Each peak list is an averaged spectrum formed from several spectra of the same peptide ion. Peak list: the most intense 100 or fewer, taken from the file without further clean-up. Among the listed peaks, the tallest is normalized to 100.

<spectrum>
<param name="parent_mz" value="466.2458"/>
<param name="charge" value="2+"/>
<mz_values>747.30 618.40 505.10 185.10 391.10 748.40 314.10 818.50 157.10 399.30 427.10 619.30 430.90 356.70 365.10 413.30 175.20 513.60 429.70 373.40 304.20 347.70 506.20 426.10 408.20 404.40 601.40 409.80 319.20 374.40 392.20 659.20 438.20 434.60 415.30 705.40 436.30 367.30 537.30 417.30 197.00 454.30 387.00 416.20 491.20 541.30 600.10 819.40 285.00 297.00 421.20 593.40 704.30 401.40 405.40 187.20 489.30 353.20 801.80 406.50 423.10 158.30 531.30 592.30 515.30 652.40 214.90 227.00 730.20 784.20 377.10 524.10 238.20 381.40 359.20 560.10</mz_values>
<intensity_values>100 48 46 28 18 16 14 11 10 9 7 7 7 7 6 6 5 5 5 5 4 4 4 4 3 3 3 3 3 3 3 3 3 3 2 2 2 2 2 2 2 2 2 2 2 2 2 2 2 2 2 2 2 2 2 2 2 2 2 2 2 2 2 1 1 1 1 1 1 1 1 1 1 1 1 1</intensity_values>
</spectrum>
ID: LAEINSER - confident
Molecular formula: C38H66N12O15
Calculated monoisotopic mass: 930.4771 Da
Explained intensity: 70%
Backbone bonds with an ion: 7 of 7
Protein match: Sporulation-specific protein 15 (spo15, Q10411)
Organism: Schizosaccharomyces pombe
Order not shown by the fragments: none
Interpreted peaks: 175.20 y1+ +R | 304.20 y2+ +E | 391.10 y3+ +S | 505.10 y4+ +N | 618.40 y5+ +I | 747.30 y6+ +E | 818.50 y7+ +A | 185.10 b2+ +LA | 314.10 b3+ +E | 427.10 b4+ +I | 541.30 b5+ +N | 399.30 a4+ | 157.10 a2+ or y1-H2O+ | 392.20 y3+ 13C | 506.20 y4+ 13C | 619.30 y5+ 13C | 748.40 y6+ 13C | 819.40 y7+ 13C

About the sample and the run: Derived from Schizosaccharomyces pombe. Precursors were fragmented using CID. The fragment scans are low resolution (about ±0.5 m/z).